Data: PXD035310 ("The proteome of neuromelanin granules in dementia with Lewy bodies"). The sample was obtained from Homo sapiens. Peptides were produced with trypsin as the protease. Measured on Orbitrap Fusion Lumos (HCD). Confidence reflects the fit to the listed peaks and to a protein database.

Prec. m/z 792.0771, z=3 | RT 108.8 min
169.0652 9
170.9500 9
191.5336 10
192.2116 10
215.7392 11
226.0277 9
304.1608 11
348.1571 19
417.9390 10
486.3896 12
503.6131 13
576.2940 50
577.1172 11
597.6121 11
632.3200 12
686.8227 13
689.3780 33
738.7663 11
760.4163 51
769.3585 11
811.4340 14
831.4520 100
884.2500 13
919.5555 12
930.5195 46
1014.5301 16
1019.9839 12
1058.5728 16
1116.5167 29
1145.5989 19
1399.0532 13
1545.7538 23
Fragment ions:
348.1571: b3+
576.2940: y5+
689.3780: y6+
760.4163: y7+
831.4520: y8+
930.5195: y9+
1058.5728: y10+
1116.5167: b10+
1145.5989: y11+
Proposed sequence: SLM(+15.99)PSLENLDLSQVAAISNDLK
Reliability: 90%
Alternatives: -
Elemental formula: C101H172N26O37S
Precursor error: -0.1 ppm
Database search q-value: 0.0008
From protein: Neurofilament light polypeptide (NEFL, P07196)
Order not shown by the fragments: S1-M3, P4-D10, S18-K22